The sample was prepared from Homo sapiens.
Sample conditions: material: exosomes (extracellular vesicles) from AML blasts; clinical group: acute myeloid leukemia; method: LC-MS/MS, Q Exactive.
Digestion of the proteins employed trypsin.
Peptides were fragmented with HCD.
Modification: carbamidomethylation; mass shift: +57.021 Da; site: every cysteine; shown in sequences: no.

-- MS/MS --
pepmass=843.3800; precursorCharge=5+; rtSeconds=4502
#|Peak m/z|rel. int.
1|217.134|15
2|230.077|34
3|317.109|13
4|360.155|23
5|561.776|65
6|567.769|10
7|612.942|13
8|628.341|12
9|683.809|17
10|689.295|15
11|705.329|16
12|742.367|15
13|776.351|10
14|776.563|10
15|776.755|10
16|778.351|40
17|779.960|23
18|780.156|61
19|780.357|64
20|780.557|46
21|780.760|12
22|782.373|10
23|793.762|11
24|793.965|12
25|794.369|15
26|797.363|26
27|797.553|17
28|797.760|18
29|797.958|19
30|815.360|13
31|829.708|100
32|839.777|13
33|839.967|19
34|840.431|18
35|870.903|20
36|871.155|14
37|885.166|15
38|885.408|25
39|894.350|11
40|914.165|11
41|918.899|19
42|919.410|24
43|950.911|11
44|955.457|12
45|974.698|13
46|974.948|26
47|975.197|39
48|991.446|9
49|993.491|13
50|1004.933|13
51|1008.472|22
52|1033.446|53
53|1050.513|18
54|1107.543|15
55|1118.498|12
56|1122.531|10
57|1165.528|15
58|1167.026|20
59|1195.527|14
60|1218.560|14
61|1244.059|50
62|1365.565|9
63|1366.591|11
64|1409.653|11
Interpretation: DNSPFDGPGGNLAHAFQPGPGIGGDAHFDEDERWTNNFR with an M+1 precursor
Probability: 65%
Competing matches: DNSPFDGPGGN(deam)LAHAFQPGPGIGGDAHFDEDERWTNNFR (confidence 15%); DNSPFDGPGGNLAHAFQ(deam)PGPGIGGDAHFDEDERWTNNFR (confidence 10%)
Source protein: Interstitial collagenase (MMP1, P03956) | Precursor neutral mass: 4211.864 Da (M+1 peak)
Fragment annotation (best match): y7 993.49, y8 1122.53, y8++ 561.78, y10 1366.59, y10++ 683.81, y14++ 918.90, y14+++ 612.94, y16++ 1004.93, y17++ 1033.45, y17+++ 689.30, y19++ 1118.50, y20++ 1167.03, y20+++ 778.35, y21++ 1195.53, y21+++ 797.36, y22++ 1244.06, y22+++ 829.71, y36^5 779.96, b2 230.08, b3 317.11, precursor-NH3^5 839.78, int PFD 360.16, y36^5 13C 780.16, y36^5 13C2 780.36, y36^5 13C3 780.56